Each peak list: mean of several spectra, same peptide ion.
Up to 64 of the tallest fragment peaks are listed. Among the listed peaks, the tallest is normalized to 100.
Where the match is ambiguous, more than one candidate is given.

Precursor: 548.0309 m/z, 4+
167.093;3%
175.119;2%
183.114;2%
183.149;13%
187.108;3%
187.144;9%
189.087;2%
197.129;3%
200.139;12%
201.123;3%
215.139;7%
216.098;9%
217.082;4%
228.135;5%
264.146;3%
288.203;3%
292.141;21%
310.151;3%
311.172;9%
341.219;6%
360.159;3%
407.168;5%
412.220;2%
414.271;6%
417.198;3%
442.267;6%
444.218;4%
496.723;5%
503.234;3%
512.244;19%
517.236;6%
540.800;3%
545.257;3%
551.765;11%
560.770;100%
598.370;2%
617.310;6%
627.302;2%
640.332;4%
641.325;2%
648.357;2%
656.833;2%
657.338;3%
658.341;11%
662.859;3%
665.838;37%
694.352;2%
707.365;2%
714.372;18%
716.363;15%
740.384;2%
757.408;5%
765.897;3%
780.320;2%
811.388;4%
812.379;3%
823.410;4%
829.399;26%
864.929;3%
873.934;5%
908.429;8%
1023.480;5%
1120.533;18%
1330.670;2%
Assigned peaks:
ion	m/z
y1-H2O	187.11
a2	187.14
b2-H2O	197.13
b2	215.14
b3-H2O	311.17
a4	414.27
b4	442.27
b6-H2O	640.33
b6-NH3	641.33
b6	658.34
b7-NH3	740.38
b7	757.41
Best match: ITNITDVTPIPHNGC[+58.0055]RPPK[+58.0055], probability 0.90
Chemical formula: C94H153N27O31S
Monoisotopic mass: 2188.0947 Da
Explained intensity: 13%
Protein match: Small ribosomal subunit protein uS11 (rpsK, P0A7R9)
Residues: 107-125
Residues whose order the peaks leave open: I1-T2, N3-I4, T5-D6, T8-K19

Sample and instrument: The biological material was derived from Escherichia coli. Acquired with HCD fragmentation.